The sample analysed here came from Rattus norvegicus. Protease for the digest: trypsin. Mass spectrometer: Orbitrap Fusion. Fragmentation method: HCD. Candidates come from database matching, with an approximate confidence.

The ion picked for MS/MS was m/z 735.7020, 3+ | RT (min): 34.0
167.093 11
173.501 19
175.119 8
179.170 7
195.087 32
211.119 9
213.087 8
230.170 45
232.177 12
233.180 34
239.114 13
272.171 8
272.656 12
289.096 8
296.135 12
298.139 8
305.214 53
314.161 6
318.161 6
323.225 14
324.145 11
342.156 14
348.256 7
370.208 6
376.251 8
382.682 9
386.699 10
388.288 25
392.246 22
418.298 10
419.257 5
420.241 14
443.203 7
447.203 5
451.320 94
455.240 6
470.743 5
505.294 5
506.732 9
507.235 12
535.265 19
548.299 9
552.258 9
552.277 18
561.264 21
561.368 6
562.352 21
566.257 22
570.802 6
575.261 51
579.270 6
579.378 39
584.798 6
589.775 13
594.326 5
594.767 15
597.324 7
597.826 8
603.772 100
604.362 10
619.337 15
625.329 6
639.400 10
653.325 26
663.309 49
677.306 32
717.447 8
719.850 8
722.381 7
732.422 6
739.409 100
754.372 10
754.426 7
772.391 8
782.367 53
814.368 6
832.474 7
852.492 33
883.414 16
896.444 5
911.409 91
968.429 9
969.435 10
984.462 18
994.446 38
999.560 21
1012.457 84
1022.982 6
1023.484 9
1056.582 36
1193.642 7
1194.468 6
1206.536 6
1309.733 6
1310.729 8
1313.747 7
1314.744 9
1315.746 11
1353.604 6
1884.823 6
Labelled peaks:
167.093: internal HG-CO
195.087: internal HG
211.119: internal TH-CO
239.114: internal TH
289.096: internal C(+57.02)Q
296.135: internal THG
305.214: cleaved tag
342.156: internal HGF
370.208: y3++
392.246: b1+
443.203: internal THGF
451.320: y1+
455.240: internal HGFI
552.277: b2+
561.368: y2-H2O+
562.352: y2-NH3+
566.257: b7-H2O++
575.261: b7++
579.378: y2+
594.767: b8-H2O++
597.324: y7++
597.826: y7++ M+1
603.772: b8++
625.329: a3+
653.325: b3+
677.306: b9++
722.381: y3-NH3+
739.409: y3+
754.372: a4+
782.367: b4+
852.492: y4+
883.414: a5+
911.409: b5+
984.462: a6+
994.446: b6-H2O+
999.560: y5+
1012.457: b6+
1056.582: y6+
1193.642: y7+
1206.536: b8+
1353.604: b9+
Top candidate: (+304.21)-SC(+57.02)TEETHGFIC(+57.02)QK(+304.21) - very strong, 99%
PTMs: a TMTpro tag on the N-terminus, carbamidomethylation on C2, carbamidomethylation on C11 and a TMTpro tag on K13 | Calculated mass: 2204.0851 Da | Precursor mass error: -0.4 ppm | Organism: Rattus norvegicus | Observed mass: 2204.084 Da